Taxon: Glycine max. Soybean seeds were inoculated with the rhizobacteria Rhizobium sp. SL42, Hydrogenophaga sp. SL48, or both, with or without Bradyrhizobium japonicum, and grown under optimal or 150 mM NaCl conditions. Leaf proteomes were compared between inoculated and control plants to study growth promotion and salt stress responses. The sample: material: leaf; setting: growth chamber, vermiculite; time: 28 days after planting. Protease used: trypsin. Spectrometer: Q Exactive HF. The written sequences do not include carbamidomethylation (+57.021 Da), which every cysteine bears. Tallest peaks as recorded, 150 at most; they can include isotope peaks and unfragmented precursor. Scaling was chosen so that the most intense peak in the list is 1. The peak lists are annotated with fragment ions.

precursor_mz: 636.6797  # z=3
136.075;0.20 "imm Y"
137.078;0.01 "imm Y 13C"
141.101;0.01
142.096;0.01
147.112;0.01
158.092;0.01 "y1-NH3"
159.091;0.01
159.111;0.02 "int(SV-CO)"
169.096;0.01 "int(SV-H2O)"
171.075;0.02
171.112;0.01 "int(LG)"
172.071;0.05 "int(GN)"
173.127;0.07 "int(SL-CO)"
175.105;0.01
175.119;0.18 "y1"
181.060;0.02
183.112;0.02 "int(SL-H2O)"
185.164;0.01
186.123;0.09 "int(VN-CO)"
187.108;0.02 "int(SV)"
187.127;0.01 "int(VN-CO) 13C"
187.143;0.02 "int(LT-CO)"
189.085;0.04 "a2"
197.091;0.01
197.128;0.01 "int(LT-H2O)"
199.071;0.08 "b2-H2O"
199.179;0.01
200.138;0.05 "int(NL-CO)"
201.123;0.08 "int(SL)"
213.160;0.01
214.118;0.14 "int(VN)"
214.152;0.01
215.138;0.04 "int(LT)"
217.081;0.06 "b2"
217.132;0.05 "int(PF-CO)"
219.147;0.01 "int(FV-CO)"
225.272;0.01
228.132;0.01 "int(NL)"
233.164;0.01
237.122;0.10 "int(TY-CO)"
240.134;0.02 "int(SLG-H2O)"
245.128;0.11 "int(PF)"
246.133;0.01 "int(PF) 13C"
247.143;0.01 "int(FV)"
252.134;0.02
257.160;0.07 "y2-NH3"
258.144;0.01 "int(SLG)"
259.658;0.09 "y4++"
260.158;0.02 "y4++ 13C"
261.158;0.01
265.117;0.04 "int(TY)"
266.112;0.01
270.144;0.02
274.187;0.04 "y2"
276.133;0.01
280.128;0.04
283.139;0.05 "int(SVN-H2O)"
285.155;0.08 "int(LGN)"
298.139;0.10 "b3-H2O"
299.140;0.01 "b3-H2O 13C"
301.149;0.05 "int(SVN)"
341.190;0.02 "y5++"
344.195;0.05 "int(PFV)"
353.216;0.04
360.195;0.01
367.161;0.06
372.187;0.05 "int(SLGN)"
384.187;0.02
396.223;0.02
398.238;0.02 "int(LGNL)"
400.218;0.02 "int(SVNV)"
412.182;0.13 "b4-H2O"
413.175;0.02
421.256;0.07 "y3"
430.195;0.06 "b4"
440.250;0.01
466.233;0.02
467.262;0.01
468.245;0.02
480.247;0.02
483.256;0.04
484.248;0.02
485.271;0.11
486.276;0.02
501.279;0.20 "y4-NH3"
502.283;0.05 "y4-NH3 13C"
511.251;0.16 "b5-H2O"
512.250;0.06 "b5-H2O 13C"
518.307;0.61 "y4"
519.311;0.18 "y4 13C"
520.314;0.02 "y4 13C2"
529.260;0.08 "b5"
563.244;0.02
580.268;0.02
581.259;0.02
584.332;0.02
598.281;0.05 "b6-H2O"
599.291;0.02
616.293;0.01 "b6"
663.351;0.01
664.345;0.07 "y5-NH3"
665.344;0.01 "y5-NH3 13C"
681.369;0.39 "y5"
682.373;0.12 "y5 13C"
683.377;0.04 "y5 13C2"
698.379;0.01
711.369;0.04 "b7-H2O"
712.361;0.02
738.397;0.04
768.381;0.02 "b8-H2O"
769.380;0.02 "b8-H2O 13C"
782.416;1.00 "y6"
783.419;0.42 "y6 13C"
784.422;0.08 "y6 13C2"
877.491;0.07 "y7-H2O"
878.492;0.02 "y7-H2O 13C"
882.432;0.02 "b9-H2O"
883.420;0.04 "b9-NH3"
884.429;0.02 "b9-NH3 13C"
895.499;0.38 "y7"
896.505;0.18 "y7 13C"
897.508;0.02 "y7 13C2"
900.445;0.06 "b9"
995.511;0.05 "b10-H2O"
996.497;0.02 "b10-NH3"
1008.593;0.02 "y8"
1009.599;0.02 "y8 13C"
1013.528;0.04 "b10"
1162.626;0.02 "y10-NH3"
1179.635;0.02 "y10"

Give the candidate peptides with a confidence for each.
ESVNVSLGNLLTYPFVR (high, 99%)

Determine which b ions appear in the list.
b2, b4, b5, b6, b9 and b10.

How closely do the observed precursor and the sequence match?
+1.1 ppm, based on a calculated m/z of 636.6790.

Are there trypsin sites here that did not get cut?
No, none.